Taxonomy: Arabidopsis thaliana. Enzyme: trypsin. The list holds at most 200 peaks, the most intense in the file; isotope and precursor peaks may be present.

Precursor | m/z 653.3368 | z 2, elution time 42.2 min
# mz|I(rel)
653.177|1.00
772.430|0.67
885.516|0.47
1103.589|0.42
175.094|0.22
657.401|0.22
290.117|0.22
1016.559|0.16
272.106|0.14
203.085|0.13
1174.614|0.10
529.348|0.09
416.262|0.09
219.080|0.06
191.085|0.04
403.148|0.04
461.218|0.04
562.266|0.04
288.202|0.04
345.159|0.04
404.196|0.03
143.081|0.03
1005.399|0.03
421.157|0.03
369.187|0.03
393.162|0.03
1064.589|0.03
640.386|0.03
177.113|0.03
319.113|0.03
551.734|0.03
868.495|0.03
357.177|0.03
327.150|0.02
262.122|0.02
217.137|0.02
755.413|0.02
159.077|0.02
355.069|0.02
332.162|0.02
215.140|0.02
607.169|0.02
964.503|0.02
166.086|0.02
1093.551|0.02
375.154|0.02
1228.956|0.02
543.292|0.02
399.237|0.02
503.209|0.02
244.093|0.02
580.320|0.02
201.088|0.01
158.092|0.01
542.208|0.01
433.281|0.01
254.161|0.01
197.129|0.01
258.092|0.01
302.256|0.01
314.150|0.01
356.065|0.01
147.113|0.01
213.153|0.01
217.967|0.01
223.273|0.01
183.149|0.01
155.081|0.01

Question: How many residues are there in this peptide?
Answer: 11 residues long.

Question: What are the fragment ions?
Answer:
- y2 +LR, 288.202
- y3 +Q, 416.262
- y4 +L, 529.348
- y5 +Q, 657.401
- y6 +D, 772.430
- y7 +I, 885.516
- y8 +M, 1016.559
- y9 +S, 1103.589
- y10 +A, 1174.614
- b2 +MA, 203.085
- b3 +S, 290.117
- b4 +M, 421.157
- y1-NH3, 158.092
- y3-NH3, 399.237
- y5-NH3, 640.386
- y6-NH3, 755.413
- y7-NH3, 868.495
- y9-H2O++, 543.292
- b3-H2O, 272.106
- b4-H2O, 403.148
- a3, 262.122
- a4, 393.162
- int(AS), 159.077
- int(SM-CO), 191.085
- int(SM), 219.080
- int(DQ), 244.093
- int(SMI), 332.162
- int(IDQ), 357.177

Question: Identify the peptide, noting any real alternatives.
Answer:
* MASMIDQLQLR: very high